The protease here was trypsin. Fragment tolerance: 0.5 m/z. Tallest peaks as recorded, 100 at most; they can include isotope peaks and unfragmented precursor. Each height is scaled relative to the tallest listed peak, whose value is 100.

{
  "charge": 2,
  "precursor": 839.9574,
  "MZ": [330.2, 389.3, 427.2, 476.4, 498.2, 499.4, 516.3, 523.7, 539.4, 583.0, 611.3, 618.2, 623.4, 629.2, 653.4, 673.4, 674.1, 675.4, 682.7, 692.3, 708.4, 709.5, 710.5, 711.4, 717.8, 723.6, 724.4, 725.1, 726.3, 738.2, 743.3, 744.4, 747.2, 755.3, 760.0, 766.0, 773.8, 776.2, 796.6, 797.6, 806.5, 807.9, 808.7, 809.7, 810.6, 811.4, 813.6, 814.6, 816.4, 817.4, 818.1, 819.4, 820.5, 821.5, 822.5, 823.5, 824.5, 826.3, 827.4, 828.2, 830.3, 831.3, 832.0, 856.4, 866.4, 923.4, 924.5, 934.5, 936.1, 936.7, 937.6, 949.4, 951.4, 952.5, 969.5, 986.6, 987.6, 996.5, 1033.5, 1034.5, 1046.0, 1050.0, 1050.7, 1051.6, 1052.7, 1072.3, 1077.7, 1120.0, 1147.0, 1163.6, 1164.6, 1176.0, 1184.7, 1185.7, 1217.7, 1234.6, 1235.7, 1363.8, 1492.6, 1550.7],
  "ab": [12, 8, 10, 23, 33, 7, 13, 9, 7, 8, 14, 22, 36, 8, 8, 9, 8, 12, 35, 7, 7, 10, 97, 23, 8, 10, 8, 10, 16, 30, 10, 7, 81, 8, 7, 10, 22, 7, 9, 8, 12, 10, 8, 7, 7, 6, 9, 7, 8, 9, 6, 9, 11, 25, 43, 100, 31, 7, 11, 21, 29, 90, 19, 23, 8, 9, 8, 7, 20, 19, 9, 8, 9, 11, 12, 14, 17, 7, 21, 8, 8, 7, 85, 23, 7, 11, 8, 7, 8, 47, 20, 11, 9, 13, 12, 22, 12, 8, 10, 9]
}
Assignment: SVEEALNILSFSNKK (confidence 0.99)
Mods: none | Theoretical neutral mass: 1677.8938 Da | Explained intensity: 58% | Cleavages seen: 12 of 14 | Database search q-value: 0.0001 | Precursor neutral mass: 1677.900 Da
Annotation:
y3 389.3
b4-18 427.2
y4 476.4
b5-18 498.2
b5 516.3
b6-18 611.3
y5 623.4
b6 629.2
y12^2+ 682.7
y6-18 692.3
y6 710.5
y6 iso1 711.4
b7-17 726.3
b7 743.3
y13^2+ 747.2
y14^2+ 796.6
y7-17 806.5
y7 823.5
y7 iso1 824.5
p-18^2+ 831.3
b8 856.4
y8 936.7
y8 iso1 937.6
b9-18 951.4
b9-17 952.5
b9 969.5
y9 1050.7
y9 iso1 1051.6
y10 1163.6
y10 iso1 1164.6
b11-18 1185.7
y11-17 1217.7
y11 1234.6
y11 iso1 1235.7
y12 1363.8
y13 1492.6